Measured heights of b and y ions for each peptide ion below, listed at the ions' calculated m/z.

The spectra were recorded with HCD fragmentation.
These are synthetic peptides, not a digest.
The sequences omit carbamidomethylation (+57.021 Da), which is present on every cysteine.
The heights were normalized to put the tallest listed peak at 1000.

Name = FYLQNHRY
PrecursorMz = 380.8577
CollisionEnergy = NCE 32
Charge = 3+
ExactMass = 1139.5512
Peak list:
(182.081,360) "y(1)"
(238.124,130) "y(3)^2"
(338.182,310) "y(2)"
(359.175,80) "y(5)^2"
(402.195,80) "b(6)^2"
(415.717,330) "y(6)^2"
(475.241,330) "y(3)"
(497.249,80) "y(7)^2"
(589.284,920) "y(4)"
(717.343,1000) "y(5)"
(830.427,210) "y(6)"
END

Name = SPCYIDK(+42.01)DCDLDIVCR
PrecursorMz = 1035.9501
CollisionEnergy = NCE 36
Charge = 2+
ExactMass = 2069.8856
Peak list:
(175.119,310) "y(1)"
(185.092,120) "b(2)"
(335.150,330) "y(2)"
(345.123,750) "b(3)"
(434.218,310) "y(3)"
(508.186,360) "b(4)"
(547.302,1000) "y(4)"
(621.270,80) "b(5)"
(662.329,220) "y(5)"
(775.413,620) "y(6)"
(890.440,130) "y(7)"
(1050.471,700) "y(8)"
(1165.498,400) "y(9)"
(1335.603,480) "y(10)"
(1450.630,600) "y(11)"
(1563.714,330) "y(12)"
(1726.777,90) "y(13)"
END

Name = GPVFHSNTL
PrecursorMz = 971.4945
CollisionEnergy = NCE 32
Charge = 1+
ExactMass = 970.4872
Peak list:
(155.081,90) "b(2)"
(254.150,300) "b(3)"
(401.218,90) "b(4)"
(538.277,1000) "b(5)"
(571.283,820) "y(5)"
(625.309,470) "b(6)"
(718.352,470) "y(6)"
(739.352,190) "b(7)"
(840.400,240) "b(8)"
END

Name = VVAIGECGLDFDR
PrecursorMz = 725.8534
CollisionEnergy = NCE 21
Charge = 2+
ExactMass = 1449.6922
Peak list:
(175.119,45) "y(1)"
(199.144,393) "b(2)"
(270.181,719) "b(3)"
(290.146,45) "y(2)"
(383.265,259) "b(4)"
(437.214,79) "y(3)"
(440.287,67) "b(5)"
(441.692,11) "y(7)^2"
(534.724,67) "y(9)^2"
(552.241,135) "y(4)"
(569.329,79) "b(6)"
(591.266,393) "y(10)^2"
(626.785,775) "y(11)^2"
(665.325,34) "y(5)"
(676.319,90) "y(12)^2"
(722.347,157) "y(6)"
(729.360,45) "b(7)"
(786.381,22) "b(8)"
(882.377,225) "y(7)"
(899.466,45) "b(9)"
(1011.420,146) "y(8)"
(1014.492,22) "b(10)"
(1068.442,1000) "y(9)"
(1161.561,11) "b(11)"
(1181.526,247) "y(10)"
(1252.563,337) "y(11)"
END